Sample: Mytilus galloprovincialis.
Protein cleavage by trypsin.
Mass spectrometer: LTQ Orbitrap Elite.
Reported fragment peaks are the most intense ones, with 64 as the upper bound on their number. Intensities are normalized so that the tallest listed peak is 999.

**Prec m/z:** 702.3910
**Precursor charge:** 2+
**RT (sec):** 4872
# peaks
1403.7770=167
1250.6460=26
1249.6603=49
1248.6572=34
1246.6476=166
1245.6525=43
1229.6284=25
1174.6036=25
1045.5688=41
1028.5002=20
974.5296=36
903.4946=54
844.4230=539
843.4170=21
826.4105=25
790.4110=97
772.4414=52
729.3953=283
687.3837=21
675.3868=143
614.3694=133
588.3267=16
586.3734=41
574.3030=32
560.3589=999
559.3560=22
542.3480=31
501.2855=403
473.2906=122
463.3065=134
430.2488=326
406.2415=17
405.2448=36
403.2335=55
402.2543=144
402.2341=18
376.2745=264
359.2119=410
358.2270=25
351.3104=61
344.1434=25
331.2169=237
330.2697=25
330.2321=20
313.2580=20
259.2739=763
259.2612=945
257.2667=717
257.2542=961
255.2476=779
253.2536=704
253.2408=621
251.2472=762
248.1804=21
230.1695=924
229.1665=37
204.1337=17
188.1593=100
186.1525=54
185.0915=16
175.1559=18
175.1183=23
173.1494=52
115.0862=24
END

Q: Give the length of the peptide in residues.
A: Its length is 9 residues.

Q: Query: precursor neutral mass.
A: 1402.767 Da, the result of (m/z minus 1.00728) times 2.

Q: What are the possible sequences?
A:
1. [+229.1629]-EAALDDPSK[+229.1629] (prob. 99%)

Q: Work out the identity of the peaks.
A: y1 = 376.2745, y2 = 463.3065, y3 = 560.3589, y4 = 675.3868, y5 = 790.4110, y6 = 903.4946, y7 = 974.5296, y8 = 1045.5688, b1 = 359.2119, b2 = 430.2488, b3 = 501.2855, b4 = 614.3694, b5 = 729.3953, b6 = 844.4230, b8 = 1028.5002, y3-H2O = 542.3480, b6-H2O = 826.4105, a1 = 331.2169, a2 = 402.2543, a3 = 473.2906, a4 = 586.3734, precursor = 1403.7770, internal LDD = 344.1434, intact tag = 230.1695

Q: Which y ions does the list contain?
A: y1, y2, y3, y4, y5, y6, y7 and y8.

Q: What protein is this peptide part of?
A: Uncharacterized protein (MGAL_10B016630, A0A8B6BFP3), residues 76 to 84.

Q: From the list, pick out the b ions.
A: b1, b2, b3, b4, b5, b6 and b8.

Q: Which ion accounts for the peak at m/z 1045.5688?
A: The m/z 1045.5688 peak is y8, meaning the last 8 residues (AALDDPSK), charge 1+.